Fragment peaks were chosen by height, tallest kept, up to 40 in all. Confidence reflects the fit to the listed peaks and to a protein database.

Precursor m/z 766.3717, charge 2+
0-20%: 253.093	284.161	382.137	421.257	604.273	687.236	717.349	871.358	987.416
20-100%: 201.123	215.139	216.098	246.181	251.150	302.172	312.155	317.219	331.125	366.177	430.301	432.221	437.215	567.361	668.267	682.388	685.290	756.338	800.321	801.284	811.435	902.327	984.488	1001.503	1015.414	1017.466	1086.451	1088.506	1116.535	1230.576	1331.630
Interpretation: SLTNDW[Trp->Kynurenin]EDHLAVK, probable, 90%
Mods: oxidation to kynurenine on W6; Elemental formula: C66H102N18O24; Calculated monoisotopic mass: 1530.7314 Da; Precursor mass error: -1.7 ppm; Explained intensity: 61%; Backbone bonds with an ion: 10 of 12; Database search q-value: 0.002
Peaks accounted for:
b2 201.123
internal-LT 215.139
internal-TN 216.098
y2 246.181
internal-HL 251.150
internal-DH 253.093
b3-H2O 284.161
b3 302.172
y3 317.219
internal-TND 331.125
internal-DHL 366.177
internal-EDH 382.137
internal-HLAV 421.257
y4 430.301
internal-DHLA 437.215
y5 567.361
y6 682.388
y7 811.435
y8-NH3 984.488
y8 1001.503
y9 1116.535
y10 1230.576
y11 1331.630

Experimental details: Material from Homo sapiens was analysed. Sample details: strain: SupT1; material: Flag immunoprecipitate from cell lysate. enzyme=trypsin. Instrument: Q Exactive. These are deconvoluted peaks, so an ion of higher charge, the precursor included, can appear at its 1+ m/z.